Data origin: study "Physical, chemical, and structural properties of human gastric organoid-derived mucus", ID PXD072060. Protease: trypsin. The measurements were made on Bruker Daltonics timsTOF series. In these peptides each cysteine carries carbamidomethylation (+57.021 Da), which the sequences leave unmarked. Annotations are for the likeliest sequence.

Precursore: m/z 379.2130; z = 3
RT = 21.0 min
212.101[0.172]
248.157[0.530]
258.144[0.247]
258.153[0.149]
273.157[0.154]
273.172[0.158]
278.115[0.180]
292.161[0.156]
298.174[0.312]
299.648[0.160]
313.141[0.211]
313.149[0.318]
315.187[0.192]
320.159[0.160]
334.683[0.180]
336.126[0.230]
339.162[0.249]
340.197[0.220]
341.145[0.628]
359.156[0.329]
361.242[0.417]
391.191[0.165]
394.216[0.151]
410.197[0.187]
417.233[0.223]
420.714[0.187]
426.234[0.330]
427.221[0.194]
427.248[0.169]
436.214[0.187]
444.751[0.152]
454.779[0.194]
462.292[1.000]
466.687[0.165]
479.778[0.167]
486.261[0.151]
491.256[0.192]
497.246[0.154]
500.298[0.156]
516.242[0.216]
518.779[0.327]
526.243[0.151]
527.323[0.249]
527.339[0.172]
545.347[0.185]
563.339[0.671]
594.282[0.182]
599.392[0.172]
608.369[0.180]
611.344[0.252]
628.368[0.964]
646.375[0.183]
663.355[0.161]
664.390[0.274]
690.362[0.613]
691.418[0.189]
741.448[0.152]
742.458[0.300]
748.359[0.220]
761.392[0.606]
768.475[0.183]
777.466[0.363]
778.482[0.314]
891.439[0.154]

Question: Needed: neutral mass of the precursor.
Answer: 1134.617 Da, found by subtracting 1.00728 from the m/z and multiplying the difference by 3.

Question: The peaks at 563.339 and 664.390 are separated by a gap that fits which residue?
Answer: The separation is 101.051, consistent with threonine (T) at residue mass 101.048.

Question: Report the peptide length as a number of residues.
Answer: A total of 11 residues.

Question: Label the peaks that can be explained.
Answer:
- y2 +TK, 248.157
- y3 +I, 361.242
- y4 +T, 462.292
- y5 +T, 563.339
- y6 +T, 664.390
- y7 +I, 777.466
- b4, 359.156
- y5-H2O++, 273.172
- y6-H2O, 646.375
- y8-H2O++, 444.751
- b3-H2O, 212.101
- b4-H2O, 341.145
- internal ITTT, 417.233

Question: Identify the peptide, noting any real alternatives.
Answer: GATEITTTITK - very high

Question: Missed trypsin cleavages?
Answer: None were missed.